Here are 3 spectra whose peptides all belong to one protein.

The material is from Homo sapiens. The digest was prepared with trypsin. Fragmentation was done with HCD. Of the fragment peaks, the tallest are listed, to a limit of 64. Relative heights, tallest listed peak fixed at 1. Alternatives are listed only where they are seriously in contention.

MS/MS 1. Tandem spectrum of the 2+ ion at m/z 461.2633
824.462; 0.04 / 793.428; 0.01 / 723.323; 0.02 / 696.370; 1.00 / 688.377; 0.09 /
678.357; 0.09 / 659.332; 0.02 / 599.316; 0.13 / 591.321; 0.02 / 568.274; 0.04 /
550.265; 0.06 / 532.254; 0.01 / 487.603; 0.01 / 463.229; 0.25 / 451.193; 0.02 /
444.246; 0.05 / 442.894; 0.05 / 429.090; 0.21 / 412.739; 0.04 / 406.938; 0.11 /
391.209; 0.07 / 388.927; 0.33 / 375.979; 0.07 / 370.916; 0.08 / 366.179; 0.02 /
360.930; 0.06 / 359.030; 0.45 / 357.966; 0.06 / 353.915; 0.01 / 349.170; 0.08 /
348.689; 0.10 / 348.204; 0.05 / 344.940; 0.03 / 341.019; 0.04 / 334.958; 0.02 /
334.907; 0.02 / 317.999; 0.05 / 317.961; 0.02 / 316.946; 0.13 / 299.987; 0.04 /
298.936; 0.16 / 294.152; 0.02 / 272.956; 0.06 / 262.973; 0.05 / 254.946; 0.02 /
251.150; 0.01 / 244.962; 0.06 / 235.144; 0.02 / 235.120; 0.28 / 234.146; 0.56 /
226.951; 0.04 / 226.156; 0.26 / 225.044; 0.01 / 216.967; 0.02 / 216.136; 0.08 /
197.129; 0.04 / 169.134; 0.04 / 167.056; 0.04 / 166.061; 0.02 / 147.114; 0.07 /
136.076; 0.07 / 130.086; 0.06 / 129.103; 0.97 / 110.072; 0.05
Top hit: PKPHLDSK
Reliability: 99%
Ions assigned:
824.462; 0.04 <y7> / 793.428; 0.01 <none> / 723.323; 0.02 <none> / 696.370; 1.00 <y6> / 688.377; 0.09 <b6> /
678.357; 0.09 <y6-H2O> / 659.332; 0.02 <none> / 599.316; 0.13 <y5> / 591.321; 0.02 <none> / 568.274; 0.04 <none> /
550.265; 0.06 <PHLDS internal> / 532.254; 0.01 <none> / 487.603; 0.01 <none> / 463.229; 0.25 <PHLD internal> / 451.193; 0.02 <none> /
444.246; 0.05 <y4-H2O> / 442.894; 0.05 <none> / 429.090; 0.21 <none> / 412.739; 0.04 <y7++> / 406.938; 0.11 <none> /
391.209; 0.07 <none> / 388.927; 0.33 <none> / 375.979; 0.07 <none> / 370.916; 0.08 <none> / 366.179; 0.02 <HLD internal> /
360.930; 0.06 <none> / 359.030; 0.45 <none> / 357.966; 0.06 <none> / 353.915; 0.01 <none> / 349.170; 0.08 <y3> /
348.689; 0.10 <y6++> / 348.204; 0.05 <PHL internal> / 344.940; 0.03 <none> / 341.019; 0.04 <none> / 334.958; 0.02 <none> /
334.907; 0.02 <none> / 317.999; 0.05 <none> / 317.961; 0.02 <none> / 316.946; 0.13 <none> / 299.987; 0.04 <none> /
298.936; 0.16 <none> / 294.152; 0.02 <none> / 272.956; 0.06 <none> / 262.973; 0.05 <none> / 254.946; 0.02 <none> /
251.150; 0.01 <none> / 244.962; 0.06 <none> / 235.144; 0.02 <none> / 235.120; 0.28 <none> / 234.146; 0.56 <y2> /
226.951; 0.04 <none> / 226.156; 0.26 <b2> / 225.044; 0.01 <none> / 216.967; 0.02 <none> / 216.136; 0.08 <y2-H2O> /
197.129; 0.04 <none> / 169.134; 0.04 <none> / 167.056; 0.04 <none> / 166.061; 0.02 <none> / 147.114; 0.07 <y1> /
136.076; 0.07 <none> / 130.086; 0.06 <y1-NH3> / 129.103; 0.97 <y1-H2O> / 110.072; 0.05 <immonium H>

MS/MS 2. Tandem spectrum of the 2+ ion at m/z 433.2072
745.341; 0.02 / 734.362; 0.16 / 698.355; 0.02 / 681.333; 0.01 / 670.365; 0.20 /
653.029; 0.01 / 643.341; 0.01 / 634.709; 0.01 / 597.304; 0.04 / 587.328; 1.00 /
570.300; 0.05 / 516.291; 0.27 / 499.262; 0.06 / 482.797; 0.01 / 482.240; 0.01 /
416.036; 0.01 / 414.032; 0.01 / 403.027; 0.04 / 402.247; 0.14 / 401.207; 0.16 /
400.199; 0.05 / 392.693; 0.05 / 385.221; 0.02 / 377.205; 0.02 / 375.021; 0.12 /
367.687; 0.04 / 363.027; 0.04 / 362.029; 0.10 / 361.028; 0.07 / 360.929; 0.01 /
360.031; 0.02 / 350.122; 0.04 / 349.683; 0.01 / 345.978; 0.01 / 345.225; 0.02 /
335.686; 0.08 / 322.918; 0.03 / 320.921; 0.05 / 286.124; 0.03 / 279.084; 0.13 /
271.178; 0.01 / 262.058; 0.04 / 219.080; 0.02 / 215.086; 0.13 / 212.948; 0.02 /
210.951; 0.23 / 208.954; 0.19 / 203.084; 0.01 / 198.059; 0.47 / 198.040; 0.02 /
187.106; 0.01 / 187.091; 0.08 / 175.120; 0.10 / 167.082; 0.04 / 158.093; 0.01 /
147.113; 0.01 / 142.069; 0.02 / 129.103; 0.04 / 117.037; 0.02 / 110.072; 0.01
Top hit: MM(ox)ANGGIR
Reliability: 99%
Ions assigned:
745.341; 0.02 <none> / 734.362; 0.16 <y7> / 698.355; 0.02 <none> / 681.333; 0.01 <none> / 670.365; 0.20 <y7-CH4SO> /
653.029; 0.01 <none> / 643.341; 0.01 <none> / 634.709; 0.01 <none> / 597.304; 0.04 <none> / 587.328; 1.00 <y6> /
570.300; 0.05 <y6-NH3> / 516.291; 0.27 <y5> / 499.262; 0.06 <y5-NH3> / 482.797; 0.01 <none> / 482.240; 0.01 <none> /
416.036; 0.01 <none> / 414.032; 0.01 <none> / 403.027; 0.04 <none> / 402.247; 0.14 <y4> / 401.207; 0.16 <parent-CH4SO++> /
400.199; 0.05 <none> / 392.693; 0.05 <none> / 385.221; 0.02 <y4-NH3> / 377.205; 0.02 <none> / 375.021; 0.12 <none> /
367.687; 0.04 <y7++> / 363.027; 0.04 <none> / 362.029; 0.10 <none> / 361.028; 0.07 <none> / 360.929; 0.01 <none> /
360.031; 0.02 <none> / 350.122; 0.04 <b3> / 349.683; 0.01 <none> / 345.978; 0.01 <none> / 345.225; 0.02 <y3> /
335.686; 0.08 <y7-CH4SO++> / 322.918; 0.03 <none> / 320.921; 0.05 <none> / 286.124; 0.03 <b3-CH4SO> / 279.084; 0.13 <b2> /
271.178; 0.01 <y2-NH3> / 262.058; 0.04 <none> / 219.080; 0.02 <M(ox)A internal> / 215.086; 0.13 <b2-CH4SO> / 212.948; 0.02 <none> /
210.951; 0.23 <none> / 208.954; 0.19 <none> / 203.084; 0.01 <none> / 198.059; 0.47 <none> / 198.040; 0.02 <none> /
187.106; 0.01 <none> / 187.091; 0.08 <none> / 175.120; 0.10 <y1> / 167.082; 0.04 <none> / 158.093; 0.01 <y1-NH3> /
147.113; 0.01 <none> / 142.069; 0.02 <none> / 129.103; 0.04 <none> / 117.037; 0.02 <none> / 110.072; 0.01 <none>

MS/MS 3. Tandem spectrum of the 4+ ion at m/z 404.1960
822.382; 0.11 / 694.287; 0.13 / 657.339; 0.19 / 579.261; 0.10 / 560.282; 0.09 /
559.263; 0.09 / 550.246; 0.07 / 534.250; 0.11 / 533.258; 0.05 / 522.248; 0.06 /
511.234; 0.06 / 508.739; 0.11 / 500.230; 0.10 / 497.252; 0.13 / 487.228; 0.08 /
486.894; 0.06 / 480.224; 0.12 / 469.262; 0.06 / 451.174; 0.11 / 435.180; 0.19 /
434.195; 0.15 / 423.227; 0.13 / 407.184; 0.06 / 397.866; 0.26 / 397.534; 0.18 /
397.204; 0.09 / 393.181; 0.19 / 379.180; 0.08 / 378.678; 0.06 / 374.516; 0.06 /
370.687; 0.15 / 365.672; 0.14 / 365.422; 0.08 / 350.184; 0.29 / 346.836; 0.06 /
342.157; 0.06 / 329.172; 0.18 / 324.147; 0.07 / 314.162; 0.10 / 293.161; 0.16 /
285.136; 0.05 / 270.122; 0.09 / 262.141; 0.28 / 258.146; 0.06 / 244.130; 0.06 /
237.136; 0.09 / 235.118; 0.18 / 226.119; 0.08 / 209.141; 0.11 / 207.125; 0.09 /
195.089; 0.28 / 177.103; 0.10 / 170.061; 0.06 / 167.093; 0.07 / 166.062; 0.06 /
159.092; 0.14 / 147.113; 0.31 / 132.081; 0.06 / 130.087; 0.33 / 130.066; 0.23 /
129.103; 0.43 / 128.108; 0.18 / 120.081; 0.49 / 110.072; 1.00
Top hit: (ac)-LHGFTGHKDWMDK
Reliability: 99%
Ions assigned:
822.382; 0.11 <y6> / 694.287; 0.13 <y5> / 657.339; 0.19 <none> / 579.261; 0.10 <y4> / 560.282; 0.09 <none> /
559.263; 0.09 <y9++> / 550.246; 0.07 <none> / 534.250; 0.11 <none> / 533.258; 0.05 <none> / 522.248; 0.06 <none> /
511.234; 0.06 <none> / 508.739; 0.11 <y8++> / 500.230; 0.10 <none> / 497.252; 0.13 <b4> / 487.228; 0.08 <y12+++ 13C> /
486.894; 0.06 <y12+++> / 480.224; 0.12 <y7++> / 469.262; 0.06 <none> / 451.174; 0.11 <none> / 435.180; 0.19 <none> /
434.195; 0.15 <none> / 423.227; 0.13 <none> / 407.184; 0.06 <none> / 397.866; 0.26 <none> / 397.534; 0.18 <none> /
397.204; 0.09 <none> / 393.181; 0.19 <y3> / 379.180; 0.08 <none> / 378.678; 0.06 <none> / 374.516; 0.06 <none> /
370.687; 0.15 <none> / 365.672; 0.14 <none> / 365.422; 0.08 <y12++++> / 350.184; 0.29 <b3> / 346.836; 0.06 <none> /
342.157; 0.06 <HGF internal> / 329.172; 0.18 <none> / 324.147; 0.07 <none> / 314.162; 0.10 <none> / 293.161; 0.16 <b2> /
285.136; 0.05 <none> / 270.122; 0.09 <none> / 262.141; 0.28 <y2> / 258.146; 0.06 <none> / 244.130; 0.06 <y2-H2O> /
237.136; 0.09 <none> / 235.118; 0.18 <none> / 226.119; 0.08 <none> / 209.141; 0.11 <none> / 207.125; 0.09 <none> /
195.089; 0.28 <HG internal> / 177.103; 0.10 <none> / 170.061; 0.06 <none> / 167.093; 0.07 <HG-CO internal> / 166.062; 0.06 <none> /
159.092; 0.14 <immonium W> / 147.113; 0.31 <y1> / 132.081; 0.06 <none> / 130.087; 0.33 <y1-NH3> / 130.066; 0.23 <none> /
129.103; 0.43 <y1-H2O> / 128.108; 0.18 <a1> / 120.081; 0.49 <immonium F> / 110.072; 1.00 <immonium H>

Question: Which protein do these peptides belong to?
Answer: Spermatogenesis-associated protein 20 (SPATA20, Q8TB22).

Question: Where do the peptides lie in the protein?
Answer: MMANGGIR (303-310), PKPHLDSK (496-503), LHGFTGHKDWMDK (656-668).

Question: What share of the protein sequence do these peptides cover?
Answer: They cover 29 of 786 residues (4%).